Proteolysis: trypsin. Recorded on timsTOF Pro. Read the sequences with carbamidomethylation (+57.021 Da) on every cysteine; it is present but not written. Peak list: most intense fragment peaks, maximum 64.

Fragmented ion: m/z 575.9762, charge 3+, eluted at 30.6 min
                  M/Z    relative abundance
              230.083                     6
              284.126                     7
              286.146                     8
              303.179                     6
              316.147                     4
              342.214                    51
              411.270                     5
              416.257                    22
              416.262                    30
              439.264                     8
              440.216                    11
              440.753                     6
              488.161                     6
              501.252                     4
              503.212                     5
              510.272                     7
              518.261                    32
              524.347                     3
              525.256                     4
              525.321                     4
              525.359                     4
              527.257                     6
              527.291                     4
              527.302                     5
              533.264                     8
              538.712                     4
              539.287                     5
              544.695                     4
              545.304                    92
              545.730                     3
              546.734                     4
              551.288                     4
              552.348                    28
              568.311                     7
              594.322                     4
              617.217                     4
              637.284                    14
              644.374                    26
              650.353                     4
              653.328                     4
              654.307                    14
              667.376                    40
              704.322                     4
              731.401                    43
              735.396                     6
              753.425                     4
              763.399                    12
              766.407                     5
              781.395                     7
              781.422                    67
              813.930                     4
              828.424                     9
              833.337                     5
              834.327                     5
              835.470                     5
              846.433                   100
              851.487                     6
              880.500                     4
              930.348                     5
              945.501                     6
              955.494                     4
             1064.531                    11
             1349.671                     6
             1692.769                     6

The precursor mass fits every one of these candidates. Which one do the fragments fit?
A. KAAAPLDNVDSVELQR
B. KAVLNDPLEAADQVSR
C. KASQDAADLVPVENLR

A, KAAAPLDNVDSVELQR.

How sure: 99%
Matched peaks: 286.146 y2-NH3, 303.179 y2, 342.214 b4, 411.270 a5, 416.262 y3, 439.264 b5, 440.216 int PLDN, 440.753 b9(2+), 527.291 y4-H2O, 533.264 b11-NH3(2+), 545.304 y4, 552.348 b6, 644.374 y5, 650.353 b7-NH3, 654.307 int PLDNVD, 667.376 b7, 731.401 y6, 753.425 a8, 763.399 b8-H2O, 781.422 b8, 828.424 y7-H2O, 846.433 y7, 880.500 b9, 945.501 y8, 1064.531 b11-H2O